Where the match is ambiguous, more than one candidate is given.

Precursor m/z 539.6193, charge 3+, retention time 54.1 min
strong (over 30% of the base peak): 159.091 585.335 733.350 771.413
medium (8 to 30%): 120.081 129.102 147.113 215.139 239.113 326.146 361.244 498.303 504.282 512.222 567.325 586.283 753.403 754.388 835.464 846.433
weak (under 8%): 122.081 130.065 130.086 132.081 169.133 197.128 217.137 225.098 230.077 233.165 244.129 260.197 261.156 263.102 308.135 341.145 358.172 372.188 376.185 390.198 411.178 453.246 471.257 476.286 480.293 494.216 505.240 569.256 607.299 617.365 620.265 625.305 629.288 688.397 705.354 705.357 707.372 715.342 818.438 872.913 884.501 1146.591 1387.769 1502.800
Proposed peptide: NDKIDFIWSHTLK
Probability correct: 99%
Chemical formula: C75H113N19O21
Monoisotopic mass: 1615.8358 Da
Explained intensity: 82%
Cleavages seen: 12 of 12
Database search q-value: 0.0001
Protein match: Thioredoxin reductase (trxB, P66010)
Precursor neutral mass: 1615.836 Da
Residues whose order the peaks leave open: none
Peak assignments: 147.113 (y1), 260.197 (y2), 361.244 (y3), 498.303 (y4), 585.335 (y5), 771.413 (y6), 884.501 (y7), 1146.591 (y9), 1387.769 (y11), 1502.800 (y12), 230.077 (b2), 358.172 (b3), 471.257 (b4), 586.283 (b5), 733.350 (b6), 846.433 (b7), 129.102 (y1-H2O), 130.086 (y1-NH3), 480.293 (y4-H2O), 567.325 (y5-H2O), 753.403 (y6-H2O), 754.388 (y6-NH3), 341.145 (b3-NH3), 453.246 (b4-H2O), 569.256 (b5-NH3), 715.342 (b6-H2O), 705.357 (a6), 818.438 (a7), 197.128 (internal-TL-H2O), 215.139 (internal-TL), 225.098 (internal-SH), 239.113 (internal-HT), 244.129 (internal-DK), 263.102 (internal-DF), 308.135 (internal-SHT-H2O), 326.146 (internal-SHT), 376.185 (internal-IDF), 411.178 (internal-WSH), 504.282 (internal-KIDF), 512.222 (internal-WSHT), 120.081 (imm F), 159.091 (imm W)

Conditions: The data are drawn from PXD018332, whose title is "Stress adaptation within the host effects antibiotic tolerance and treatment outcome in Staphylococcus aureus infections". Organism of origin: Staphylococcus aureus. The study asks how host-mediated stress (acidic pH, neutrophils, murine abscesses) and antibiotic treatment promote antibiotic-tolerant persisters in Staphylococcus aureus. Proteomics of insoluble protein fractions was used to link protein aggregation with dormancy and regrowth. Experimental condition: extract: insoluble protein fraction, trypsin digest. The protease here was trypsin. Note that the instrument was Q Exactive.